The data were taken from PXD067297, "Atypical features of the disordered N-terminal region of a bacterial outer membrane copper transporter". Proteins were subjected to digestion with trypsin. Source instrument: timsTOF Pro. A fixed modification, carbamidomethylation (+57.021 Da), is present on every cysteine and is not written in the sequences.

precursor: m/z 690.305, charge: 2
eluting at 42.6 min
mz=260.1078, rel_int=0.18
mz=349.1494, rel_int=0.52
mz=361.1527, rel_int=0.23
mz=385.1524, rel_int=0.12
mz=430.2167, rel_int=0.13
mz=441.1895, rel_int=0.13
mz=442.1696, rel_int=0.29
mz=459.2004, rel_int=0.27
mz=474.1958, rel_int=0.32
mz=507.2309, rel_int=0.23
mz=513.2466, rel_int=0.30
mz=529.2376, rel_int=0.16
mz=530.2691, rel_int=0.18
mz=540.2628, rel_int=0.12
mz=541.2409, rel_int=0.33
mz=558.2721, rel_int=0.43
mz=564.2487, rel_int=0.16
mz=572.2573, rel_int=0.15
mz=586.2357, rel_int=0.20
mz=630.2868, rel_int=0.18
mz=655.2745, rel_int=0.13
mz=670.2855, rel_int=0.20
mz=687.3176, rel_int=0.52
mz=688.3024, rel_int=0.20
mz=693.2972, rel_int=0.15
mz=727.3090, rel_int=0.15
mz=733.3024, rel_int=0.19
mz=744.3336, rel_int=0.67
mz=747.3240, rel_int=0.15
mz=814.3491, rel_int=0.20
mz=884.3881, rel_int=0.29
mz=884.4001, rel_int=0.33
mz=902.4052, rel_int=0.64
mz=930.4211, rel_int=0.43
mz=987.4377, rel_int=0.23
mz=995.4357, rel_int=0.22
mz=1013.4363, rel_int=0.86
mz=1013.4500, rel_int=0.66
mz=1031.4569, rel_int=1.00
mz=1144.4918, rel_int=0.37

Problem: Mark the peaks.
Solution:
y3 349.1494
y6 693.2972
b5 459.2004
b6 558.2721
b7 687.3176
b8 744.3336
b9 930.4211
b10 1031.4569
b4-NH3 385.1524
b5-H2O 441.1895
b5-NH3 442.1696
b6-H2O 540.2628
b6-NH3 541.2409
b7-NH3 670.2855
b8-NH3 727.3090
b10-H2O 1013.4500
b11-H2O 1144.4918
int MQ 260.1078
int TMQ 361.1527
int EGWT 474.1958

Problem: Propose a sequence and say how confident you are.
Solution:
1. QAAMGVEGWTMQA, probability 99%